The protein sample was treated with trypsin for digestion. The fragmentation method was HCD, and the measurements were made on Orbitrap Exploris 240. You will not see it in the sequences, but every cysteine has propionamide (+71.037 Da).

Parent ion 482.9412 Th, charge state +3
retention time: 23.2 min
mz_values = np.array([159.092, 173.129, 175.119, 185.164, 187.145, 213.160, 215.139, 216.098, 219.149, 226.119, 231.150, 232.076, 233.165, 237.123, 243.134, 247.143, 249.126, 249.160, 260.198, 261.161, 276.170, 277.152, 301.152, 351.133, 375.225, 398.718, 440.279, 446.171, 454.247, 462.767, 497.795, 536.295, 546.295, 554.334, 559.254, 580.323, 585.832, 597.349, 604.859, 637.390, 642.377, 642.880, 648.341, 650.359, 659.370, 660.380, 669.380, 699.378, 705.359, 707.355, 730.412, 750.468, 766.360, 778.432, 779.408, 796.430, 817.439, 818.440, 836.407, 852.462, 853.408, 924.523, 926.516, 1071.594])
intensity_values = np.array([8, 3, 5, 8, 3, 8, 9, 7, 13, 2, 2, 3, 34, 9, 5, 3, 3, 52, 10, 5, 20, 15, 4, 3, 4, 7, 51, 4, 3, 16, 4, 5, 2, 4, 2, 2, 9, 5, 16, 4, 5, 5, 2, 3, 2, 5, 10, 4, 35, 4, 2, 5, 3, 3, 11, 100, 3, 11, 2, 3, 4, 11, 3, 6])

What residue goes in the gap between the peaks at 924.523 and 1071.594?
Observed 147.071, residue mass 147.068, matched to phenylalanine (F).

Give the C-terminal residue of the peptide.
Glutamine, Q.

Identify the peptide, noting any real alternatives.
YLVFKPLREPGQ
Estimated probability: 0.99

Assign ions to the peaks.
ion	m/z
y3	301.152
y6	699.378
y7	796.430
y7 2+	398.718
y8	924.523
y8 2+	462.767
y9	1071.594
y9 2+	536.295
y10 2+	585.832
y11 2+	642.377
b2	277.152
y7-NH3	779.408
y8-NH3 2+	454.247
a2	249.160
LV-CO internal	185.164
LV internal	213.160
VF-CO internal	219.149
VF internal	247.143
FK internal	276.170
PLREPG internal	650.359
y11 2+ M+1	642.880

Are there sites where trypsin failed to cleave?
1 in total, after R8.

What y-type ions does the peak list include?
y3, y6, y7, y8, y9, y10 and y11.